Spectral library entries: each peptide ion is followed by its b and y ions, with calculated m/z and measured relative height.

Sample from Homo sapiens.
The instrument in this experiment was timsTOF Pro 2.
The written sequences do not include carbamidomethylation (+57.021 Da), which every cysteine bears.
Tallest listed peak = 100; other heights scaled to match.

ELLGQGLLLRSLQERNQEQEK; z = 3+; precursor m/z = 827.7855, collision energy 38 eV
peak 533.26 13 [y4]
peak 829.43 100 [y13²⁺]
peak 931.46 64 [y7]
peak 971.03 51 [y16²⁺]
peak 1035.06 74 [y17²⁺]
peak 1063.57 45 [y18²⁺]
peak 1093.67 23 [b10]
peak 1103.60 41 [b19²⁺]
peak 1120.11 72 [y19²⁺]
peak 1168.12 31 [b20²⁺]
peak 1188.56 27 [y9]

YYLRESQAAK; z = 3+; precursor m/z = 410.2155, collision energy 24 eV
peak 252.64 94 [y5²⁺]
peak 289.19 52 [y3]
peak 327.13 80 [b2]
peak 395.21 71 [y7²⁺]
peak 451.76 100 [y8²⁺]
peak 504.28 27 [y5]
peak 533.29 89 [y9²⁺]
peak 596.32 69 [b4]
peak 725.36 75 [b5]

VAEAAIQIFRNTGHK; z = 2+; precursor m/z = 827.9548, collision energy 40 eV
peak 442.24 100 [y4]
peak 683.37 46 [b7]
peak 712.38 69 [y6]
peak 796.46 96 [b8]
peak 859.45 60 [y7]
peak 972.54 62 [y8]
peak 1100.60 44 [y9]
peak 1213.67 24 [b11]
peak 1284.72 55 [y11]

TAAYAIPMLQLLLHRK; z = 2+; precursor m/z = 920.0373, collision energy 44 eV
peak 244.13 57 [b3]
peak 478.23 100 [b5]
peak 553.36 48 [y4]
peak 591.31 33 [b6]
peak 819.41 51 [b8]
peak 1248.76 33 [y10]

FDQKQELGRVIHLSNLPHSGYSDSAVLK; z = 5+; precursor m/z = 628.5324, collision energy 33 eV
peak 260.20 65 [y2]
peak 391.16 65 [b3]
peak 513.76 100 [y10²⁺]
peak 517.33 30 [y5]
peak 582.29 67 [y11²⁺]
peak 630.81 93 [y12²⁺]
peak 632.36 42 [y6]
peak 657.86 25 [b11²⁺]
peak 687.36 48 [y13²⁺]
peak 719.39 77 [y7]
peak 726.39 73 [b12²⁺]
peak 776.36 57 [b6]
peak 787.89 97 [y15²⁺]
peak 844.44 58 [y16²⁺]
peak 882.46 87 [y8]
peak 883.47 59 [b15²⁺]
peak 889.44 67 [b7]
peak 939.48 38 [y9]
peak 946.46 57 [b8]
peak 1026.51 42 [y10]
peak 1057.07 69 [b18²⁺]
peak 1163.57 18 [y11]
peak 1201.63 30 [b10]
peak 1260.62 44 [y12]
peak 1314.72 27 [b11]
peak 1374.74 19 [y25²⁺]

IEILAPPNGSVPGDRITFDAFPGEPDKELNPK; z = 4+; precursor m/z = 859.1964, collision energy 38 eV
peak 356.22 59 [b3]
peak 422.23 57 [y7²⁺]
peak 469.30 100 [b4]
peak 470.76 14 [y8²⁺]
peak 471.29 23 [y4]
peak 540.34 82 [b5]
peak 600.34 68 [y5]
peak 612.32 57 [y11²⁺]
peak 721.37 53 [y13²⁺]
peak 728.43 23 [y6]
peak 939.51 64 [b18²⁺]
peak 959.48 61 [y17²⁺]
peak 1037.53 45 [y18²⁺]
peak 1223.63 38 [y11]

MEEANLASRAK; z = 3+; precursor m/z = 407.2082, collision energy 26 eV
peak 390.13 98 [b3]
peak 461.17 83 [b4]
peak 461.28 100 [y4]
peak 480.27 83 [y9²⁺]
peak 532.32 85 [y5]
peak 575.21 50 [b5]
peak 645.40 92 [y6]
peak 688.30 53 [b6]
peak 759.45 75 [y7]
peak 830.48 42 [y8]

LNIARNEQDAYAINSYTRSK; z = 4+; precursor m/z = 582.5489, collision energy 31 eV
peak 341.22 28 [b3]
peak 371.20 41 [y6²⁺]
peak 390.25 15 [y3]
peak 406.22 44 [b7²⁺]
peak 428.22 44 [y7²⁺]
peak 484.76 23 [y8²⁺]
peak 491.29 38 [y4]
peak 520.28 27 [y9²⁺]
peak 527.77 30 [b9²⁺]
peak 563.29 42 [b10²⁺]
peak 601.81 28 [y10²⁺]
peak 637.33 20 [y11²⁺]
peak 644.82 29 [b11²⁺]
peak 654.36 37 [y5]
peak 680.34 35 [b12²⁺]
peak 682.40 16 [b6]
peak 694.84 30 [y12²⁺]
peak 741.39 33 [y6]
peak 758.87 16 [y13²⁺]
peak 811.44 21 [b7]
peak 823.39 20 [y14²⁺]
peak 837.42 18 [b15²⁺]
peak 855.43 100 [y7]
peak 939.50 16 [b8]
peak 968.52 12 [y8]
peak 1039.55 28 [y9]
peak 1050.53 20 [y18²⁺]
peak 1125.56 19 [b10]
peak 1202.62 8 [y10]
peak 1273.65 3 [y11]
peak 1359.67 11 [b12]

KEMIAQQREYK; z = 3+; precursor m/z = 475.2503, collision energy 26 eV
peak 310.18 43 [y2]
peak 461.74 35 [y7²⁺]
peak 493.27 48 [b8²⁺]
peak 502.27 23 [b4]
peak 518.28 31 [y8²⁺]
peak 557.79 38 [b9²⁺]
peak 573.31 20 [b5]
peak 583.80 80 [y9²⁺]
peak 595.32 3 [y4]
peak 639.32 46 [b10²⁺]
peak 648.32 100 [y10²⁺]
peak 701.37 18 [b6]
peak 723.38 37 [y5]
peak 851.44 19 [y6]
peak 922.47 16 [y7]
peak 1035.56 20 [y8]

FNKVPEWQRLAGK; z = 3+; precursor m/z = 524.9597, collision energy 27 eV
peak 275.17 45 [y3]
peak 390.21 40 [b3]
peak 429.75 44 [y7²⁺]
peak 489.28 51 [b4]
peak 542.80 76 [y9²⁺]
peak 544.36 36 [y5]
peak 592.33 100 [y10²⁺]
peak 593.31 29 [b9²⁺]
peak 649.85 68 [b10²⁺]
peak 656.38 80 [y11²⁺]
peak 672.42 24 [y6]
peak 685.37 25 [b11²⁺]
peak 713.40 46 [y12²⁺]
peak 713.88 68 [b12²⁺]
peak 715.38 23 [b6]
peak 858.49 30 [y7]
peak 987.54 21 [y8]
peak 1029.52 21 [b8]
peak 1084.59 28 [y9]
peak 1183.66 18 [y10]

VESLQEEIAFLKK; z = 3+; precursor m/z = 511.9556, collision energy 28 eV
peak 229.12 16 [b2]
peak 275.21 25 [y2]
peak 303.70 7 [y5²⁺]
peak 316.15 15 [b3]
peak 360.24 10 [y6²⁺]
peak 388.29 25 [y3]
peak 424.77 9 [y7²⁺]
peak 429.23 14 [b4]
peak 489.29 11 [y8²⁺]
peak 535.36 67 [y4]
peak 553.32 25 [y9²⁺]
peak 557.29 14 [b5]
peak 606.40 100 [y5]
peak 609.86 30 [y10²⁺]
peak 653.37 93 [y11²⁺]
peak 686.34 17 [b6]
peak 717.90 45 [y12²⁺]
peak 719.48 51 [y6]
peak 815.38 15 [b7]
peak 848.52 38 [y7]
peak 928.46 3 [b8]
peak 977.57 80 [y8]
peak 999.50 4 [b9]
peak 1105.63 29 [y9]
peak 1146.57 6 [b10]
peak 1218.71 6 [y10]
peak 1305.74 4 [y11]

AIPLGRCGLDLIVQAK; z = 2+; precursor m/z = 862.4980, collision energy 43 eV
peak 346.21 48 [y3]
peak 445.28 100 [y4]
peak 558.36 36 [y5]
peak 671.45 91 [y6]
peak 786.47 21 [y7]
peak 899.56 34 [y8]
peak 938.52 39 [b9]
peak 1053.55 46 [b10]
peak 1166.64 33 [b11]
peak 1279.72 13 [b12]
peak 1378.79 48 [b13]
peak 1442.81 6 [y13]
peak 1506.85 34 [b14]

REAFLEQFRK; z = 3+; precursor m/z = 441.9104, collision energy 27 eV
peak 225.64 23 [y3²⁺]
peak 252.63 18 [b4²⁺]
peak 286.15 10 [b2]
peak 303.21 21 [y2]
peak 354.20 18 [y5²⁺]
peak 357.19 57 [b3]
peak 410.74 12 [y6²⁺]
peak 450.28 33 [y3]
peak 504.26 100 [b4]
peak 578.34 84 [y4]
peak 589.31 11 [b9²⁺]
peak 617.34 52 [b5]
peak 707.38 62 [y5]
peak 746.38 19 [b6]
peak 820.47 13 [y6]
peak 874.44 4 [b7]
peak 967.54 1 [y7]
peak 1021.51 5 [b8]
peak 1038.57 7 [y8]
peak 1167.62 9 [y9]

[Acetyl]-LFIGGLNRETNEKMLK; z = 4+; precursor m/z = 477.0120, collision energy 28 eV
peak 572.31 80 [b10²⁺]
peak 648.37 100 [y5]
peak 745.39 69 [y13²⁺]
peak 823.42 52 [b14²⁺]
peak 863.47 37 [y7]